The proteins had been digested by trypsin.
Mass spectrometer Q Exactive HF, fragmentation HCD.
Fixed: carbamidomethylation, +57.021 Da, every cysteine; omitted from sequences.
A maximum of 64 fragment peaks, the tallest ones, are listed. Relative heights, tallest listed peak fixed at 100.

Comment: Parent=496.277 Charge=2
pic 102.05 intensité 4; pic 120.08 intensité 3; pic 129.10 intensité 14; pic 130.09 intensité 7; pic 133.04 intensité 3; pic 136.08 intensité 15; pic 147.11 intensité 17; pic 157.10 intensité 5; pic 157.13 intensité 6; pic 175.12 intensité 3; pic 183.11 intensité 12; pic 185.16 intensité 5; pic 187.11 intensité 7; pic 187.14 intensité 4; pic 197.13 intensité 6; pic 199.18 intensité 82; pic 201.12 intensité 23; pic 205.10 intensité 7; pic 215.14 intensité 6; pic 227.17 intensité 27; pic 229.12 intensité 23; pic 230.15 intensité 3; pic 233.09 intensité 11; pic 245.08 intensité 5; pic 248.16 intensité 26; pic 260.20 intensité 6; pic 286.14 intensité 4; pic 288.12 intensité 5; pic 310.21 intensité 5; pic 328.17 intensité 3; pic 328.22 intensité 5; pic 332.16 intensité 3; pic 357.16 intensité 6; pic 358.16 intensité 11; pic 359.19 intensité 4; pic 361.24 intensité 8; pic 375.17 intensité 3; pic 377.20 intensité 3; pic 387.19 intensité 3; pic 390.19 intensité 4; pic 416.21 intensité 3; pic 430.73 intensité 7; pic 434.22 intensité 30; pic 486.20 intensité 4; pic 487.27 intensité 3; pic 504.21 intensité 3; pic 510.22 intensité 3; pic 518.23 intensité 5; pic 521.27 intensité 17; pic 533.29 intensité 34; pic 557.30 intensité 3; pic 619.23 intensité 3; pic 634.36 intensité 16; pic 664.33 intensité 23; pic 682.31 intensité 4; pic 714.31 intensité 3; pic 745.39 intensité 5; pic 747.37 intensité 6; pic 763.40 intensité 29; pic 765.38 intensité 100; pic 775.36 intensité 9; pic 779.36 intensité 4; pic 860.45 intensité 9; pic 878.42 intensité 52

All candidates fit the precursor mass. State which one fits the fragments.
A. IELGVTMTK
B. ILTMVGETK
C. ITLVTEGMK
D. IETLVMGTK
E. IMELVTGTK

(B)

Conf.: 99%
Fragment ions:
y1	147.11
y2	248.16
y3	377.20
y4	434.22
y5	533.29
y6	664.33
y7	765.38
b2	227.17
b3	328.22
y1-H2O	129.10
y1-NH3	130.09
y2-H2O	230.15
y3-H2O	359.19
y4-H2O	416.21
y7-H2O	747.37
y8-H2O	860.45
y8-H2O++	430.73
b3-H2O	310.21
a2	199.18
prec-H2O++	487.27
int. VG	157.10
int. LT-CO	187.14
int. LT-H2O	197.13
int. TM-CO	205.10
int. LT	215.14
int. TM	233.09
int. VGE	286.14
int. GET	288.12
int. TMV	332.16
int. VGET	387.19
imm(E)	102.05